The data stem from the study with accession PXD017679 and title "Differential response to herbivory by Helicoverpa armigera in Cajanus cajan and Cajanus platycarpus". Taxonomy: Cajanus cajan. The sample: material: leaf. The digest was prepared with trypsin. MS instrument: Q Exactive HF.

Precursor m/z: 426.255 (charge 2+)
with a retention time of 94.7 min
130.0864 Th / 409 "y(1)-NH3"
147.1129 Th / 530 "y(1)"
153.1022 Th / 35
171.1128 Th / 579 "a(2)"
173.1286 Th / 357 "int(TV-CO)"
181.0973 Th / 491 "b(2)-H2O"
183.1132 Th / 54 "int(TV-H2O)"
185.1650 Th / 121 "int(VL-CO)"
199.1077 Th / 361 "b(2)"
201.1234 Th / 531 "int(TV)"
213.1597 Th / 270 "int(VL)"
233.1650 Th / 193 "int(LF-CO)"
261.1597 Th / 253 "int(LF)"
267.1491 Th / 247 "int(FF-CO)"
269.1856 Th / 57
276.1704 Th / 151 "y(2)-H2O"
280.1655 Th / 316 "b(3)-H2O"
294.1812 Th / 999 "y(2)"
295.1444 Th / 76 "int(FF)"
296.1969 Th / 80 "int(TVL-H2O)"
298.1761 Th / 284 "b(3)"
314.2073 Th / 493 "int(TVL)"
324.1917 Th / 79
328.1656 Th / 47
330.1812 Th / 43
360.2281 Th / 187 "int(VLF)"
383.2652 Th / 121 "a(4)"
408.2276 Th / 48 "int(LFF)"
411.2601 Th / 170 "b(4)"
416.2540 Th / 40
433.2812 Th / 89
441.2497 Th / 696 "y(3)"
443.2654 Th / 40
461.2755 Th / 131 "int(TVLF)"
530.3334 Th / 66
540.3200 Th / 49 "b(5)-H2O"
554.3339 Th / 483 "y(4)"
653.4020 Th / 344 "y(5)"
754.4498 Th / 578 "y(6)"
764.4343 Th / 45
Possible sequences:
* PTVLFFK | 50%
* PTVIFFK | 50%